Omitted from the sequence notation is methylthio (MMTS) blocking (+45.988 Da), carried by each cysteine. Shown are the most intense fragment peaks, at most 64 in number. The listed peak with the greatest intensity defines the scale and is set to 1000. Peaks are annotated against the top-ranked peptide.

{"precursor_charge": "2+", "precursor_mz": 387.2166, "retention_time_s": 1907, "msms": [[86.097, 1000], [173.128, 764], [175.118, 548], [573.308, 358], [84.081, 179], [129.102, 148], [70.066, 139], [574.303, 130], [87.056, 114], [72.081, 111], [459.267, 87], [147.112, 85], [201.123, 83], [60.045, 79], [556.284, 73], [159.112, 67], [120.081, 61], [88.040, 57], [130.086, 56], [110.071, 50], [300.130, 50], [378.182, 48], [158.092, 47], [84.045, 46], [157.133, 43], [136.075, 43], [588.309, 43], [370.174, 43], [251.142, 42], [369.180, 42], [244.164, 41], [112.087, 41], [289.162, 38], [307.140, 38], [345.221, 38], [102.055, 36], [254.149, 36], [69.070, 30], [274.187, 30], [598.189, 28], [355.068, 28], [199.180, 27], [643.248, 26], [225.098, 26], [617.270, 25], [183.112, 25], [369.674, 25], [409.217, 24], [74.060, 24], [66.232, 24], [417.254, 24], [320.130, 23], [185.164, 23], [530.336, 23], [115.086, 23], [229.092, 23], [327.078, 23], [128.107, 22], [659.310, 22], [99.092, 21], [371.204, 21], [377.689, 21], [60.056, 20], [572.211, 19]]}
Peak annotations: 175.118 y1 +R, 274.187 y2 +V, 345.221 y3 +A, 459.267 y4 +N, 573.308 y5 +N, 201.123 b2 +SL, 158.092 y1-NH3, 556.284 y5-NH3, 183.112 b2-H2O, 60.045 a1, 173.128 a2, 229.092 internal-NN, 300.130 internal-NNA, 72.081 immonium V, 86.097 immonium L/I, 87.056 immonium N, 112.087 immonium R-NH3
Rank 1: SLNNAVR
Certainty: near certain, 99%
Mods: none
Formula: C31H56N12O11
Calculated mass: 772.4192 Da
Precursor mass error: -0.7 ppm
Intensity explained: 62%
Backbone bonds with an ion: 5 of 6
Source protein: Proteasome component ECM29 (ECM29, P38737)
Residues: 614-620
Observed mass: 772.419 Da
Order not shown by the fragments: S1-L2

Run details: Sample origin: Saccharomyces cerevisiae. The sample: material: whole cell lysate, affinity pulldown eluate; medium: YPD; time: mid-exponential phase. Enzyme used for proteolysis: trypsin. The instrument was Q Exactive.